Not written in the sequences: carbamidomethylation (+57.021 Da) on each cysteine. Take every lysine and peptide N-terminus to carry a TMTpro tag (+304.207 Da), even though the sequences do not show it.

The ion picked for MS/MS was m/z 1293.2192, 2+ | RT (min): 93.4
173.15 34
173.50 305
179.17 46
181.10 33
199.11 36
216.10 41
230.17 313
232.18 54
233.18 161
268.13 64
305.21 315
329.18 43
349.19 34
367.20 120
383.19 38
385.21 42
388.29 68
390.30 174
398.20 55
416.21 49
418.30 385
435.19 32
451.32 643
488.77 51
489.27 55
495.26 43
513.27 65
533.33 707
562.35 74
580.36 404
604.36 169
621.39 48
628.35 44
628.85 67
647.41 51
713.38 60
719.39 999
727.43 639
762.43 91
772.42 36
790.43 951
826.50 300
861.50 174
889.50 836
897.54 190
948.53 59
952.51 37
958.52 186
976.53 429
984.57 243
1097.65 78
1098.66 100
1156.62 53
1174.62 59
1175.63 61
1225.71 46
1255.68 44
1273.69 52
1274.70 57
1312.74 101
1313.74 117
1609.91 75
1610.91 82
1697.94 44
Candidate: LDADAVSPTVSQLSAVFEK, 99%
Modifications: only the fixed ones; Share of listed intensity explained: 84%; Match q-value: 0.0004; Order taken from the database: P8-T9
Peaks accounted for: 719.39 [b4], 790.43 [b5], 889.50 [b6], 533.33 [b2], 451.32 [y1], 727.43 [y3], 976.53 [b7], 580.36 [y2], 418.30 [b1], 305.21 [intact tag], 826.50 [y4], 984.57 [y6], 897.54 [y5], 958.52 [b7-H2O], 861.50 [a6], 390.30 [a1], 604.36 [b3], 1313.74 [y9 isotope], 1312.74 [y9], 1098.66 [y7 isotope], 762.43 [a5], 1610.91 [y12 isotope], 1097.65 [y7], 1609.91 [y12], 562.35 [y2-H2O], 513.27 [int PTVSQ], 1175.63 [b9 isotope], 948.53 [a7], 1174.62 [b9], 1274.70 [b10 isotope], 1156.62 [b9-H2O], 1273.69 [b10], 416.21 [int TVSQ], 1225.71 [y8], 1255.68 [b10-H2O], 329.18 [int SQL], 385.21 [int VSPT], 216.10 [int SQ], 199.11 [int PT], 772.42 [b5-H2O], 181.10 [int PT-H2O]

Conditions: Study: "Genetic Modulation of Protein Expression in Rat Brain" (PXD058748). Species sampled: Rattus norvegicus. Peptides were generated by digestion with trypsin. How were the spectra acquired? On Orbitrap Fusion, using HCD.